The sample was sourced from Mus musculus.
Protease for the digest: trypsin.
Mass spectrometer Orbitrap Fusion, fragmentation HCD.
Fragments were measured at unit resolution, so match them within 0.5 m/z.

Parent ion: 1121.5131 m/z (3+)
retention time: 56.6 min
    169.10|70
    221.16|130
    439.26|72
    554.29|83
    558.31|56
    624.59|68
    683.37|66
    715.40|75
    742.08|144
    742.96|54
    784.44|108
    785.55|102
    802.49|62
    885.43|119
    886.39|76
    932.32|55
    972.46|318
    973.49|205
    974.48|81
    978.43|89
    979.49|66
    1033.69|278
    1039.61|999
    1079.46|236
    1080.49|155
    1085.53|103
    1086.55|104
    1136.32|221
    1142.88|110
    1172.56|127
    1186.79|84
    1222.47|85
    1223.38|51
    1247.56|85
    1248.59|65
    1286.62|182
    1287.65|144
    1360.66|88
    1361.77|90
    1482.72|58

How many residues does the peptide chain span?
Its length is 33 residues.

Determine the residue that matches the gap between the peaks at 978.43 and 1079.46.
Measured gap 101.03 versus residue mass 101.05: a match to threonine (T).

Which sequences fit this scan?
  KEAGGDFGSETPALSSSGDSPVNSLSTTEDTYR: 0.99

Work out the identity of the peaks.
y8 at 972.46 | b11 at 1079.46 | y8 isotope at 973.49 | y11 at 1286.62 | b11 isotope at 1080.49 | y11 isotope at 1287.65 | y13++ at 742.08 | y10 at 1172.56 | y7 at 885.43 | y22++ at 1142.88 | y6 at 784.44 | y9 at 1085.53 | b14 isotope at 1361.77 | b10 at 978.43 | b14 at 1360.66 | b13 at 1247.56 | y4 at 554.29 | y7 isotope at 886.39 | b15-H2O++ at 715.40 | y3 at 439.26 | b13++ at 624.59 | b10 isotope at 979.49 | y5 at 683.37 | b17-H2O++ at 802.49 | y13 at 1482.72 | b6 at 558.31

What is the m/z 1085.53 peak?
m/z 1085.53 is y9: the last 9 residues (LSTTEDTYR), charge 1+.

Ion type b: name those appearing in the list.
b6, b10, b11, b13 and b14.